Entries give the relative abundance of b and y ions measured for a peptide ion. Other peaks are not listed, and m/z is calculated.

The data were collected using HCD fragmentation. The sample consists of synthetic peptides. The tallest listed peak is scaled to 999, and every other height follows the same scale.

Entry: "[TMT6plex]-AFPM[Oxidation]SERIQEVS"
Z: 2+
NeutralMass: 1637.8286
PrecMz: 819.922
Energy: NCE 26
masses: [301.207, 448.276, 532.773, 589.315, 596.287, 653.345, 669.822, 692.364, 717.866, 731.405, 767.400, 860.447, 908.439, 947.479, 1191.567, 1338.636]
heights: [310, 569, 100, 40, 40, 100, 30, 40, 549, 160, 999, 50, 100, 30, 519, 180]
annotation: ["b1", "b2", "b7++", "b8++", "y10++", "b9++", "y11++", "b4", "b10++", "y6", "b11++", "y7", "b6", "y8", "y10", "y11"]

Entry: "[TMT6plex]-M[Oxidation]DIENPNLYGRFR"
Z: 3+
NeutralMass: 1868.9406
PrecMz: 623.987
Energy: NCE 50
masses: [175.119, 268.159, 322.187, 349.690, 377.206, 406.232, 463.254, 478.288, 492.233, 511.780, 535.310, 568.802, 605.317, 633.323, 698.373, 734.359, 811.457, 848.422, 925.500, 1022.553, 1136.596]
heights: [999, 36, 380, 59, 238, 71, 36, 48, 476, 214, 107, 83, 155, 24, 155, 131, 83, 119, 59, 83, 12]
annotation: ["y1", "y4++", "y2", "y5++", "b1", "y6++", "y7++", "y3", "b2", "y8++", "y4", "y9++", "b3", "y10++", "y5", "b4", "y6", "b12++", "y7", "y8", "y9"]

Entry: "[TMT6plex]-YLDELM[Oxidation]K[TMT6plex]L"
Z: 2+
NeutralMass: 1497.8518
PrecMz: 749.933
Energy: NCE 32
masses: [393.234, 489.360, 506.318, 621.345, 636.395, 684.386, 863.471, 878.522, 993.549, 1010.507, 1106.633]
heights: [709, 270, 330, 999, 120, 210, 210, 260, 80, 30, 100]
annotation: ["b1", "y2", "b2", "b3", "y3", "b7++", "b5", "y5", "y6", "b6", "y7"]

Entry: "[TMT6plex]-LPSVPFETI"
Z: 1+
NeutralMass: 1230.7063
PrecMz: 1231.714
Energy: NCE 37
masses: [132.102, 233.150, 343.254, 362.192, 440.307, 527.339, 606.313, 626.407, 870.529, 889.467, 999.571]
heights: [30, 50, 999, 20, 100, 699, 100, 220, 10, 10, 20]
annotation: ["y1", "y2", "b1", "y3", "b2", "b3", "y5", "b4", "b6", "y8", "b7"]

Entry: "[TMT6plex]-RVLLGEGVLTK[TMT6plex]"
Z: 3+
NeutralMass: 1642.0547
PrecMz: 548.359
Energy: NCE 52
masses: [193.639, 243.174, 299.716, 356.258, 376.276, 384.768, 386.271, 449.290, 477.323, 477.800, 485.340, 527.335, 590.407, 598.424, 689.476, 711.508, 746.497, 768.529, 897.572, 954.593]
heights: [549, 120, 150, 70, 859, 190, 430, 380, 999, 270, 100, 20, 300, 100, 10, 40, 30, 80, 160, 180]
annotation: ["b1++", "b2++", "b3++", "b4++", "y1", "b5++", "b1", "b6++", "y2", "b7++", "b2", "b8++", "y3", "b3", "y4", "b4", "y5", "b5", "b6", "b7"]

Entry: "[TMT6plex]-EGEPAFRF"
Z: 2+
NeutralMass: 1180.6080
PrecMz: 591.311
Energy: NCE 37
masses: [166.086, 322.187, 359.213, 416.234, 469.256, 508.772, 545.277, 637.346, 642.330, 713.367, 766.388, 823.410, 860.435]
heights: [40, 50, 180, 110, 30, 160, 999, 669, 130, 729, 20, 320, 210]
annotation: ["y1", "y2", "b1", "b2", "y3", "b7++", "b3", "y5", "b4", "b5", "y6", "y7", "b6"]

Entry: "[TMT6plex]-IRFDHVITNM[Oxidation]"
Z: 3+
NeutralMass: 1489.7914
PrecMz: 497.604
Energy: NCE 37
masses: [166.053, 250.181, 280.096, 381.229, 449.758, 499.293, 555.835, 606.359, 663.380, 761.451, 898.510, 997.578]
heights: [180, 20, 40, 879, 999, 719, 200, 50, 50, 190, 210, 50]
annotation: ["y1", "b2++", "y2", "b4++", "b5++", "b6++", "b7++", "b8++", "b9++", "b4", "b5", "b6"]

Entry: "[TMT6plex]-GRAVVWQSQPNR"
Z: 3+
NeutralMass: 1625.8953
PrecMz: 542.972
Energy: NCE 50
masses: [175.119, 222.150, 257.669, 287.192, 289.162, 307.203, 356.737, 386.215, 443.293, 449.777, 513.806, 514.330, 601.305, 613.398, 712.467, 729.364, 915.443, 1014.512, 1026.605, 1113.580, 1184.617]
heights: [999, 695, 207, 146, 73, 146, 207, 475, 110, 195, 183, 171, 329, 171, 171, 171, 158, 73, 24, 37, 24]
annotation: ["y1", "b2++", "b3++", "b1", "y2", "b4++", "b5++", "y3", "b2", "b6++", "b7++", "b3", "y5", "b4", "b5", "y6", "y7", "y8", "b7", "y9", "y10"]

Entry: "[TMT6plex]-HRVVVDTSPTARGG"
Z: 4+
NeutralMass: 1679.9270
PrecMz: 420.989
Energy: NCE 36
masses: [241.161, 262.169, 279.653, 289.162, 311.703, 360.199, 361.237, 367.229, 410.771, 461.247, 468.285, 518.809, 558.299, 562.325, 721.467]
heights: [30, 130, 110, 20, 70, 170, 270, 20, 130, 370, 999, 60, 330, 30, 20]
annotation: ["b4+++", "b2++", "y6++", "y3", "b3++", "y4", "b4++", "b1", "b5++", "y5", "b6++", "b7++", "y6", "b8++", "b4"]

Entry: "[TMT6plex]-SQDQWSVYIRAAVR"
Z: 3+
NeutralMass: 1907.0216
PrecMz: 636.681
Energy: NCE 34
masses: [175.119, 274.187, 317.202, 416.262, 445.261, 474.293, 517.809, 560.288, 610.849, 674.878, 688.346, 732.391, 746.891, 796.421, 817.928, 867.462, 874.426]
heights: [809, 20, 90, 230, 80, 40, 40, 719, 80, 999, 410, 70, 40, 110, 270, 390, 40]
annotation: ["y1", "y2", "b1", "y4", "b2", "y8++", "y9++", "b3", "y10++", "y11++", "b4", "y12++", "b10++", "y13++", "b12++", "b13++", "b5"]